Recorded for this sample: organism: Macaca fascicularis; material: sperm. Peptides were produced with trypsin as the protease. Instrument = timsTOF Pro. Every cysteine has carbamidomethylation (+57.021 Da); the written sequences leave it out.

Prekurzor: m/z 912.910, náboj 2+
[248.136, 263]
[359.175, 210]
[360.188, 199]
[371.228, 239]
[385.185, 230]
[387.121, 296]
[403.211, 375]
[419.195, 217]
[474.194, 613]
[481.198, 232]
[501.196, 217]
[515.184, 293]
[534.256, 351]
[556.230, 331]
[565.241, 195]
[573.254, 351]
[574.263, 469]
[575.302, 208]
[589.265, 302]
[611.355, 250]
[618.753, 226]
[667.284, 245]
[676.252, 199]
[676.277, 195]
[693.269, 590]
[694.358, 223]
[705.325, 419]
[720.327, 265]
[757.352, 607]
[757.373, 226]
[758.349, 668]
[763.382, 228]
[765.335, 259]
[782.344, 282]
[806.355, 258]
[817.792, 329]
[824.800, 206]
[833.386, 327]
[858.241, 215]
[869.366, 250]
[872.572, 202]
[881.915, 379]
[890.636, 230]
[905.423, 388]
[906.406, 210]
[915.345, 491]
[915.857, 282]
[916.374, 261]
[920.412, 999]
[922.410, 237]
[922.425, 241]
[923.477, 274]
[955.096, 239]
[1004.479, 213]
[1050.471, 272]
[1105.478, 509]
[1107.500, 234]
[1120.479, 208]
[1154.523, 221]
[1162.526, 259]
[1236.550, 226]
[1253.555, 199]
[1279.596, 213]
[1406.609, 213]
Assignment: TSEDIM(ox)LVYPAGDQNR, strong
Molecular formula: C76H121N21O29S | Theoretical neutral mass: 1823.8360 Da | Explained intensity: 20% | Bond coverage: 6 of 15 | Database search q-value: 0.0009 | Precursor neutral mass: 1823.805 Da | Stretches of unproven order: T1-I5, P10-A11, G12-R16
Interpreted peaks: 920.412: y8, 757.352: y7, 693.269: b6, 905.423: b8, 589.265: y5, 1050.471: b9-18, 806.355: b7, 1004.479: b9-64, 1279.596: y11